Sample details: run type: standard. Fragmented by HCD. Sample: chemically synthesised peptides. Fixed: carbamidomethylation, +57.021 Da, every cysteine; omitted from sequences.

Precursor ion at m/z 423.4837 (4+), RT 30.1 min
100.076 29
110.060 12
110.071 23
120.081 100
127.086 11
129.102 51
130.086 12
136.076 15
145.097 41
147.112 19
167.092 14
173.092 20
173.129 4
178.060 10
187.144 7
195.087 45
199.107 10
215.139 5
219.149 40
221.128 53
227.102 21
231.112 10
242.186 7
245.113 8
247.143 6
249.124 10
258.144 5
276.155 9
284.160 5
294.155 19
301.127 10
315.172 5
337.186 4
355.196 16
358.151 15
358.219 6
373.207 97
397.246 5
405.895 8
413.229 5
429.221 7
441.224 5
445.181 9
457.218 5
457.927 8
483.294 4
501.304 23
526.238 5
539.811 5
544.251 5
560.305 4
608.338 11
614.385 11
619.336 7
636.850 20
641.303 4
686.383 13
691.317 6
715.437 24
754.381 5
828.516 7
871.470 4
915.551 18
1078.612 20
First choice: ATFVGHYSITLKPEK, 0.99
Modifications: none
Formula: C79H123N19O22
Precursor error: -2.0 ppm
Labelled peaks: 110.071 immonium H, 120.081 immonium F, 129.102 y1-18, 130.086 y1-17, 136.076 immonium Y, 145.097 a2, 147.112 y1, 167.092 int. GH-28, 173.092 b2, 187.144 int. IT-28, 195.087 int. GH, 199.107 int. PE-28, 215.139 int. IT, 219.149 int. FV-28, 221.128 int. TF-28, 227.102 int. PE, 231.112 int. TF-18, 242.186 int. LK, 247.143 int. FV, 249.124 int. TF, 258.144 y2-18, 276.155 y2, 294.155 int. VGH, 301.127 int. HY, 355.196 y3-18, 358.151 int. GHY, 358.219 y6(2+), 373.207 y3, 405.895 y10(3+), 441.224 int. FVGH, 445.181 int. GHYS, 457.218 int. VGHY, 457.927 y12(3+), 483.294 y4-18, 501.304 y4, 539.811 y9(2+), 608.338 y10(2+), 614.385 y5, 636.850 y11(2+), 686.383 y12(2+), 715.437 y6, 828.516 y7, 915.551 y8, 1078.612 y9